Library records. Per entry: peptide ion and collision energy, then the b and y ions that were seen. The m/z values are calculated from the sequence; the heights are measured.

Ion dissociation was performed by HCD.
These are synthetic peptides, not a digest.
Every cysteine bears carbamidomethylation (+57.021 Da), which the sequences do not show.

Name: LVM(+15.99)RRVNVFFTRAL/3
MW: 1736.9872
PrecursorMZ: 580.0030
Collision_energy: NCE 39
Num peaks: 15
132.102 372 y1
203.139 178 y2
213.160 215 b2
359.240 62 y3
443.258 75 b7++
460.288 460 y4
566.326 121 b9++
607.356 959 y5
611.856 103 y10++
639.861 133 b10++
754.425 999 y6
763.425 150 y12++
853.493 161 y7
967.536 267 y8
1066.604 145 y9

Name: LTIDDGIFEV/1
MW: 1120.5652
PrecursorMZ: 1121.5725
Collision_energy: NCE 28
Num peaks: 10
215.139 252 b2
247.129 53 y2
394.197 263 y3
443.250 245 b4
558.277 278 b5
615.298 999 b6
728.383 475 b7
875.451 192 b8
907.441 117 y8
1004.494 230 b9

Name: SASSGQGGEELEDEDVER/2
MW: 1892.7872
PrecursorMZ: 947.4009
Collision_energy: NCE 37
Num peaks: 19
159.076 421 b2
175.119 631 y1
246.108 139 b3
304.162 310 y2
333.140 39 b4
390.162 64 b5
403.230 859 y3
518.257 330 y4
647.299 770 y5
762.326 648 y6
891.369 665 y7
1004.453 677 y8
1133.496 536 y9
1262.538 223 y10
1319.560 443 y11
1376.581 999 y12
1504.640 50 y13
1561.661 125 y14
1648.693 42 y15

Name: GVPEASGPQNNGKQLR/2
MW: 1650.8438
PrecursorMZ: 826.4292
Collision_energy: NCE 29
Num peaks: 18
175.119 33 y1
416.262 20 y3
454.230 14 b5
527.791 25 y9++
556.302 35 y10++
599.818 66 y11++
601.378 21 y5
635.337 92 y12++
715.421 15 y6
739.373 37 b15++
748.384 999 y14++
829.464 34 y7
1054.575 77 y9
1111.597 88 y10
1198.629 115 y11
1269.666 65 y12
1398.708 24 y13
1495.761 36 y14

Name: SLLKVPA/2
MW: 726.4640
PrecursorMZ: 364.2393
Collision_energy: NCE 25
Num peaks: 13
187.108 999 y2
201.123 408 b2
264.181 17 y5++
271.189 2 b5++
286.176 351 y3
314.207 48 b3
319.715 13 b6++
320.723 68 y6++
414.271 156 y4
442.302 55 b4
527.355 500 y5
541.371 224 b5
640.439 8 y6

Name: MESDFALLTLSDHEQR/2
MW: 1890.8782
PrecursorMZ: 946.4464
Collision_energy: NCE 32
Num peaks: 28
175.119 118 y1
261.090 285 b2
303.178 194 y2
348.122 63 b3
432.220 67 y3
463.149 224 b4
549.781 28 y9++
569.279 610 y4
606.323 31 y10++
610.218 66 b5
641.841 29 y11++
681.255 136 b6
684.306 147 y5
715.375 47 y12++
771.338 432 y6
772.889 33 y13++
794.339 88 b7
816.405 61 y14++
884.422 451 y7
907.423 43 b8
985.470 999 y8
1098.554 870 y9
1211.638 519 y10
1282.675 358 y11
1429.743 101 y12
1544.770 30 y13
1631.802 90 y14
1717.774 30 b15

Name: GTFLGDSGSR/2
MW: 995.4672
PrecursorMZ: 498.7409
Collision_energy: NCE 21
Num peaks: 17
159.076 40 b2
175.119 3 y1
262.151 10 y2
306.145 173 b3
319.172 28 y3
346.172 18 y7++
406.204 84 y4
419.229 140 b4
419.706 309 y8++
470.230 15 y9++
476.250 23 b5
521.231 101 y5
578.253 999 y6
591.277 11 b6
678.309 8 b7
691.337 321 y7
838.405 115 y8

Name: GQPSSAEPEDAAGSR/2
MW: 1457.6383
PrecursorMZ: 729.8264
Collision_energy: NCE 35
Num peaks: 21
175.119 31 y1
186.087 149 b2
262.151 9 y2
283.140 4 b3
319.172 33 y3
370.172 4 b4
390.210 33 y4
401.688 60 y8++
457.204 3 b5
461.247 244 y5
528.241 10 b6
576.274 75 y6
637.286 150 y13++
657.284 12 b7
705.316 27 y7
802.369 999 y8
931.412 202 y9
1002.449 160 y10
1089.481 230 y11
1176.513 195 y12
1273.566 336 y13

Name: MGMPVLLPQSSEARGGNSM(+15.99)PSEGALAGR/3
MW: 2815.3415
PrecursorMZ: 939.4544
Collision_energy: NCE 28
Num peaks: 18
175.119 90 y1
189.069 141 b2
232.140 36 y2
320.110 66 b3
516.231 54 b5
544.320 111 y6
629.315 80 b6
742.399 86 b7
773.873 66 y16++
857.448 117 y9
881.910 44 y18++
989.456 54 y20++
1028.984 63 b20++
1037.982 999 y21++
1094.524 213 y22++
1151.066 136 y23++
1200.600 43 y24++
1249.127 112 y25++

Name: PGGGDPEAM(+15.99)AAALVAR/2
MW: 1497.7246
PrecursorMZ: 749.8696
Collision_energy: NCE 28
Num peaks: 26
155.081 51 b2
175.119 39 y1
212.103 31 b3
246.156 43 y2
269.124 44 b4
345.224 37 y3
384.151 999 b5
458.309 34 y4
529.346 45 y5
558.298 224 y11++
600.383 42 y6
610.247 47 b7
615.811 14 y12++
671.420 60 y7
672.832 20 y14++
681.284 31 b8
701.343 49 y15++
818.455 54 y8
828.319 11 b9
889.492 95 y9
1018.535 25 y10
1041.431 18 b12
1115.588 539 y11
1154.515 20 b13
1230.615 15 y12
1401.679 17 y15

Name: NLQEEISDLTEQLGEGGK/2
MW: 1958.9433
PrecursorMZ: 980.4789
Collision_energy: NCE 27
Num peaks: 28
147.113 41 y1
204.134 31 y2
228.134 162 b2
261.156 206 y3
356.193 282 b3
390.198 65 y4
447.220 346 y5
485.235 214 b4
560.304 194 y6
614.278 329 b5
688.362 143 y7
727.362 170 b6
802.886 18 y15++
814.394 54 b7
817.405 249 y8
866.915 107 y16++
918.453 349 y9
929.421 58 b8
1031.537 220 y10
1042.505 56 b9
1143.553 29 b10
1146.564 309 y11
1233.596 999 y12
1346.680 388 y13
1475.722 253 y14
1513.738 42 b13
1604.765 327 y15
1732.824 84 y16

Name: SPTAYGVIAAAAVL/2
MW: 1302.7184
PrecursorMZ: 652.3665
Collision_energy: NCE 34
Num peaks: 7
132.102 999 y1
231.170 631 y2
676.330 449 b7
789.414 747 b8
860.451 868 b9
931.488 752 b10
1002.525 367 b11

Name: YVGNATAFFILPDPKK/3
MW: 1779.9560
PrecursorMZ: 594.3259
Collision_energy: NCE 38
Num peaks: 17
147.113 155 y1
263.139 92 b2
275.208 86 y2
292.674 47 y5++
320.160 55 b3
372.261 999 y3
434.203 24 b4
487.287 57 y4
505.241 25 b5
584.340 482 y5
677.325 34 b7
697.424 211 y6
810.508 117 y7
824.394 32 b8
957.577 105 y8
1104.645 73 y9
1175.682 56 y10